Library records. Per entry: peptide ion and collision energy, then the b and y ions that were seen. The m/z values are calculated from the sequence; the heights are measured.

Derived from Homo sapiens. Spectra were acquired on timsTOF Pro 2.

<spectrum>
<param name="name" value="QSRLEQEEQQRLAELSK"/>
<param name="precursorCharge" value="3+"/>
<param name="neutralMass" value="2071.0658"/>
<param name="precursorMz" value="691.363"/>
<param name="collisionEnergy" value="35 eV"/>
<mz>234.145 347.229 372.199 436.217 476.271 536.809 547.309 564.768 601.330 614.326 628.797 660.393 665.852 706.847 729.881 742.384 763.390 794.402 798.908 816.494 863.429 871.427 919.971 963.487 1000.469 1072.611 1128.528</mz>
<abundance>346 201 354 265 299 175 577 282 491 307 440 329 529 286 452 380 427 269 269 312 999 278 841 589 248 137 235</abundance>
<label>"y_2" "y_3" "b_3" "b_7(2+)" "y_4" "y_9(2+)" "y_5" "b_9(2+)" "y_10(2+)" "b_5" "b_10(2+)" "y_6" "y_11(2+)" "b_11(2+)" "y_12(2+)" "b_6" "b_12(2+)" "y_13(2+)" "b_13(2+)" "y_7" "b_14(2+)" "b_7" "b_15(2+)" "b_16(2+)" "b_8" "y_9" "b_9"</label>
</spectrum>

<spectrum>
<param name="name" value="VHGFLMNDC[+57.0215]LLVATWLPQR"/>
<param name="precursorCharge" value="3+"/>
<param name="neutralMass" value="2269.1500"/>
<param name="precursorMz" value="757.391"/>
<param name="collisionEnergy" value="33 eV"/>
<mz>400.230 513.314 594.270 650.812 685.349 699.394 700.347 735.865 736.390 799.392 800.441 871.478 914.419 970.547 1074.450 1187.534 1196.715 1300.618</mz>
<abundance>110 336 999 618 130 371 397 492 266 216 271 381 346 537 246 176 236 221</abundance>
<label>"y_3" "y_4" "b_10(2+)" "b_11(2+)" "b_6" "y_5" "b_12(2+)" "b_13(2+)" "y_12(2+)" "b_7" "y_6" "y_7" "b_8" "y_8" "b_9" "b_10" "y_10" "b_11"</label>
</spectrum>

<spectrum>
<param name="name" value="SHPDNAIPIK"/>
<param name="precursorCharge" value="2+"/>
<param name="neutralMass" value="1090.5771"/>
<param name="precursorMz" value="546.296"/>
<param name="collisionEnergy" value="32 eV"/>
<mz>225.098 357.250 470.334 622.258 655.414 735.342 770.441 867.493</mz>
<abundance>435 999 150 678 257 407 535 778</abundance>
<label>"b_2" "y_3" "y_4" "b_6" "y_6" "b_7" "y_7" "y_8"</label>
</spectrum>

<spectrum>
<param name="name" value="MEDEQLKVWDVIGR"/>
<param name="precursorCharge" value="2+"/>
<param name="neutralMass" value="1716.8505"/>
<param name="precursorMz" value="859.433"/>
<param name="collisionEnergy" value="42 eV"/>
<mz>345.224 376.117 444.293 505.160 559.320 633.218 745.399 746.303 844.468 874.398 972.562 973.466 1085.647 1213.705 1274.572</mz>
<abundance>420 490 999 819 649 539 450 470 430 460 989 400 340 679 629</abundance>
<label>"y_3" "b_3" "y_4" "b_4" "y_5" "b_5" "y_6" "b_6" "y_7" "b_7" "y_8" "b_8" "y_9" "y_10" "b_10"</label>
</spectrum>

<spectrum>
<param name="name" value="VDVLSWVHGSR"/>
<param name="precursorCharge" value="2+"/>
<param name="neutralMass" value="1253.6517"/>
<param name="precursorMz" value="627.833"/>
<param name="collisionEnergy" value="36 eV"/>
<mz>314.171 456.231 555.300 741.379 828.411 936.494 941.495 1040.564 1155.591</mz>
<abundance>719 658 999 707 341 609 938 390 621</abundance>
<label>"b_3" "y_4" "y_5" "y_6" "y_7" "b_8" "y_8" "y_9" "y_10"</label>
</spectrum>

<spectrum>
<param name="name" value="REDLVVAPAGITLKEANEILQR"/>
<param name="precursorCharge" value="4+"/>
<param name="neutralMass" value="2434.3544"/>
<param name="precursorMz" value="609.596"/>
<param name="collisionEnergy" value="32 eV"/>
<mz>265.176 303.178 392.222 401.178 416.262 514.262 529.346 550.807 607.349 613.330 657.872 658.388 712.399 714.414 742.925 772.431 778.444 783.436 826.970 843.468 862.489 912.023 951.526 972.511 1100.606 1121.631 1213.690 1314.738</mz>
<abundance>531 395 423 615 469 615 265 480 333 762 491 231 384 243 277 147 469 999 593 418 497 457 316 271 243 316 344 147</abundance>
<label>"y_4(2+)" "y_2" "b_7(2+)" "b_3" "y_3" "b_4" "y_4" "y_9(2+)" "y_10(2+)" "b_5" "y_11(2+)" "y_5" "b_6" "y_12(2+)" "y_13(2+)" "y_6" "y_14(2+)" "b_7" "y_15(2+)" "y_7" "y_16(2+)" "y_17(2+)" "b_9" "y_8" "y_9" "b_11" "y_10" "y_11"</label>
</spectrum>

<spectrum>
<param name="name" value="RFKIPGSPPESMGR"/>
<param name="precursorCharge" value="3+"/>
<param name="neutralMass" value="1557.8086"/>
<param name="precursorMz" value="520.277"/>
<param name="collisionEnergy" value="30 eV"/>
<mz>304.177 321.708 338.658 350.219 363.181 387.184 393.735 430.700 432.272 442.261 450.213 507.737 545.356 579.255 598.825 628.327 642.409 676.308 692.856 699.430 773.361 786.462 860.393 917.415 1014.467 1127.551</mz>
<abundance>218 229 136 220 152 556 164 238 238 284 150 250 345 372 170 270 225 999 143 188 243 604 139 134 143 107</abundance>
<label>"b_2" "b_5(2+)" "y_6(2+)" "b_6(2+)" "y_3" "y_7(2+)" "b_7(2+)" "y_8(2+)" "b_3" "b_8(2+)" "y_4" "y_10(2+)" "b_4" "y_5" "b_11(2+)" "y_12(2+)" "b_5" "y_6" "b_13(2+)" "b_6" "y_7" "b_7" "y_8" "y_9" "y_10" "y_11"</label>
</spectrum>

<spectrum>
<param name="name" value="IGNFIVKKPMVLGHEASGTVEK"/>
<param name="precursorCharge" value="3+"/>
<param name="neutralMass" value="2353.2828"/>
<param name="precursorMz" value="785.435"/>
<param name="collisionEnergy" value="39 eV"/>
<mz>276.155 285.156 432.224 479.235 507.746 545.308 564.834 613.822 620.325 644.377 670.910 691.362 727.869 767.950 791.917 820.405 855.964 867.990 900.567 905.498 957.464 962.040 990.540 1014.485 1035.574 1040.075 1104.596 1127.569 1128.660 1226.638 1227.728 1340.812 1454.731</mz>
<abundance>298 215 423 360 733 294 372 403 411 192 349 145 313 999 215 306 443 251 153 698 212 251 282 306 419 364 345 223 94 227 325 102 403</abundance>
<label>"y_2" "b_3" "b_4" "y_9(2+)" "y_10(2+)" "b_5" "b_10(2+)" "y_12(2+)" "y_6" "b_6" "b_12(2+)" "y_7" "y_14(2+)" "b_14(2+)" "y_15(2+)" "y_8" "y_16(2+)" "b_16(2+)" "b_8" "y_17(2+)" "y_9" "y_18(2+)" "b_19(2+)" "y_10" "y_19(2+)" "b_20(2+)" "b_21(2+)" "y_11" "b_10" "y_12" "b_11" "b_12" "y_14"</label>
</spectrum>

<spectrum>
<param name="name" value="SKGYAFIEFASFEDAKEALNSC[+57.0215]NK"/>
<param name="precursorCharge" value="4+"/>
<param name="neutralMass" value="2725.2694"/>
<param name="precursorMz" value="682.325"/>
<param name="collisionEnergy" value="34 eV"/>
<mz>261.156 421.186 448.729 507.256 508.218 567.782 622.261 625.296 654.325 689.817 735.345 763.351 767.409 806.383 806.867 842.386 896.433 896.451 915.920 935.425 980.441 1036.983 1043.520 1063.520 1134.557 1249.584 1378.627 1525.695</mz>
<abundance>396 706 642 999 856 587 555 452 706 420 793 595 412 547 936 317 634 690 539 912 579 943 721 159 333 325 619 71</abundance>
<label>"y_2" "y_3" "b_8(2+)" "b_5" "y_4" "y_10(2+)" "y_5" "y_11(2+)" "b_6" "y_12(2+)" "y_6" "y_13(2+)" "b_7" "y_7" "y_14(2+)" "y_15(2+)" "b_16(2+)" "b_8" "y_16(2+)" "y_8" "y_17(2+)" "y_18(2+)" "b_9" "y_9" "y_10" "y_11" "y_12" "y_13"</label>
</spectrum>

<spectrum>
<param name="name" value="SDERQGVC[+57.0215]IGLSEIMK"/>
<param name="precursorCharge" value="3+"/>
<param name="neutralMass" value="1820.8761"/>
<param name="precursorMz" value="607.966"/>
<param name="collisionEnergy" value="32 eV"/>
<mz>278.153 386.683 391.237 466.698 488.210 520.280 525.770 575.304 607.312 667.844 673.290 720.396 772.358 777.417 810.416 890.502 932.389 1045.473 1050.532 1102.495</mz>
<abundance>493 401 205 803 319 253 366 331 510 410 148 406 384 999 401 401 192 109 105 183</abundance>
<label>"y_2" "b_7(2+)" "y_3" "b_8(2+)" "b_4" "y_4" "y_9(2+)" "y_10(2+)" "y_5" "y_12(2+)" "b_6" "y_6" "b_7" "y_7" "y_14(2+)" "y_8" "b_8" "b_9" "y_9" "b_10"</label>
</spectrum>

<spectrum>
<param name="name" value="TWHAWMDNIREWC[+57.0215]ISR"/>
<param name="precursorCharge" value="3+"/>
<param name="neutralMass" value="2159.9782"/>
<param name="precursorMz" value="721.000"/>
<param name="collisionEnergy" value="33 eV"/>
<mz>288.134 407.179 425.193 496.230 617.311 682.310 721.345 740.345 833.385 868.903 928.377 937.433 950.424</mz>
<abundance>626 492 850 552 522 999 887 619 544 164 298 611 320</abundance>
<label>"b_2" "b_6(2+)" "b_3" "b_4" "y_9(2+)" "b_5" "y_5" "y_11(2+)" "y_12(2+)" "y_13(2+)" "b_7" "y_14(2+)" "b_14(2+)"</label>
</spectrum>

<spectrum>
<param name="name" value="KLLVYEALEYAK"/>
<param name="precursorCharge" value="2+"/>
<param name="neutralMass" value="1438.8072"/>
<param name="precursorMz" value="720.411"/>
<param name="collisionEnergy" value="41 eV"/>
<mz>355.270 381.213 454.339 510.256 617.402 694.377 746.445 817.482 823.420 930.566 986.483 1059.609 1085.551 1198.635 1293.709 1311.719</mz>
<abundance>500 900 462 462 477 303 711 379 999 348 726 500 265 538 197 409</abundance>
<label>"b_3" "y_3" "b_4" "y_4" "b_5" "y_6" "b_6" "b_7" "y_7" "b_8" "y_8" "b_9" "y_9" "y_10" "b_11" "y_11"</label>
</spectrum>